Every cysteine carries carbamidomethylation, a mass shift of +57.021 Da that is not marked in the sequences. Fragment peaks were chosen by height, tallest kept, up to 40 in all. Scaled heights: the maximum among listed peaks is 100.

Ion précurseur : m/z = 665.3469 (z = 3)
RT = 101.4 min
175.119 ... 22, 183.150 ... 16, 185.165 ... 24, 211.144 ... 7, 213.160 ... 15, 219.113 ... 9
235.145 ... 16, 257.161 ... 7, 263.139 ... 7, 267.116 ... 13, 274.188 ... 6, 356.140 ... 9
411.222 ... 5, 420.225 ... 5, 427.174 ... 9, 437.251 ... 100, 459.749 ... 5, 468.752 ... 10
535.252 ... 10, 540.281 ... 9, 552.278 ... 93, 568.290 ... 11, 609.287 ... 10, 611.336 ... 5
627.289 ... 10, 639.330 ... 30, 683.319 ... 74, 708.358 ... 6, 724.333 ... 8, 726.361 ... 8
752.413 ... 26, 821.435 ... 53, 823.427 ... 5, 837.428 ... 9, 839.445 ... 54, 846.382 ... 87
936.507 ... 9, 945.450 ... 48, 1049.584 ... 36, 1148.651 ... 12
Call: IVSMHALSPIVYMN[Deamidated]YVR
Est. probability: 99%
Other possibilities: -
Modifications: deamidation on N14
Elemental formula: C91H144N22O24S2
Monoisotopic mass: 1993.0165 Da
Explained intensity: 90%
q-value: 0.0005
Taxon: Bombyx mori
Order taken from the database: I1-V2, S3-H5
Peak identities:
175.119,y_1
274.188,y_2
437.251,y_3
552.278,y_4
683.319,y_5
846.382,y_6
945.450,y_7
213.160,b_2
568.290,b_5
639.330,b_6
752.413,b_7
839.445,b_8
420.225,b_8²⁺
936.507,b_9
468.752,b_9²⁺
1049.584,b_10
1148.651,b_11
257.161,y_2-NH3
535.252,y_4-NH3
821.435,b_8-H2O
411.222,b_8-H2O²⁺
459.749,b_9-H2O²⁺
185.165,a_2
611.336,a_6
183.150,int PI-CO
211.144,int PI
235.145,int VY-CO
263.139,int VY
356.140,int SMH
427.174,int SMHA

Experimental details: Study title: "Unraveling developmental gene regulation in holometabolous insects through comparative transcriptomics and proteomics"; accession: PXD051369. Taxon: Bombyx mori. Protease: trypsin. Fragment spectra were generated by HCD and measured on Orbitrap Exploris 480.